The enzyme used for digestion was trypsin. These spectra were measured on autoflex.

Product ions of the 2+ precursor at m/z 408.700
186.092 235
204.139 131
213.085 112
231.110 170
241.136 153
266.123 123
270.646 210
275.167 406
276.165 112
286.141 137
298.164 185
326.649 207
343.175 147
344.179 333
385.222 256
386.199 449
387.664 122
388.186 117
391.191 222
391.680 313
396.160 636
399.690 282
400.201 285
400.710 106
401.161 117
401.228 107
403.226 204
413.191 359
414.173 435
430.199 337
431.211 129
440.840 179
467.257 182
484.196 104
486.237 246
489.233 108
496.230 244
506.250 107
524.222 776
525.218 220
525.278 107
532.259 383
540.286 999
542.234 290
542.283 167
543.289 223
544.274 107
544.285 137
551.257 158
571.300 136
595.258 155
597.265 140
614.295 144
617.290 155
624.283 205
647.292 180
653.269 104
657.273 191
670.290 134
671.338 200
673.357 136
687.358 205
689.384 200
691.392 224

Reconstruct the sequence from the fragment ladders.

The 2+ precursor ion, m/z 408.700, has neutral mass 815.385 Da.

Reading from the C-terminal end, the y series starts at water plus a proton (19.018):
y? 275.167: +256.149 = a gap, perhaps K + Q
y? 403.226: +128.059 = Q
y? 540.286: +137.060 = H
y? 687.358: +147.072 = F
Interval from the last y ion to the full peptide (MH+): 129.03 = E

Take a proton (1.007) as the start and read the b series from the N-terminus:
b? 414.173: +413.166 = unidentified residues
b? 542.234: +128.061 = Q
b? 670.290: +128.056 = a gap, perhaps Q, or A + G
Delta mass, final b ion to full peptide (MH+ minus water): 128.09 = K

The steps fix EFHQ{128.056}K, where a mass stands for residues that they leave open.

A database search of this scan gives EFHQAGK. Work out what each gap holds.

AG weighs 128.059, for the gap of 128.056.
The peptide's calculated mass is 815.393 Da.

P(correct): 98%
Peak labels:
266.123: int HQ
270.646: y5 2+
275.167: y3
344.179: y6 2+
386.199: y4-NH3
396.160: b3-H2O
399.690: p-H2O 2+
403.226: y4
413.191: int FHQ
414.173: b3
524.222: b4-H2O
540.286: y5
542.234: b4
595.258: b5-H2O
653.269: b6-NH3
670.290: b6
687.358: y6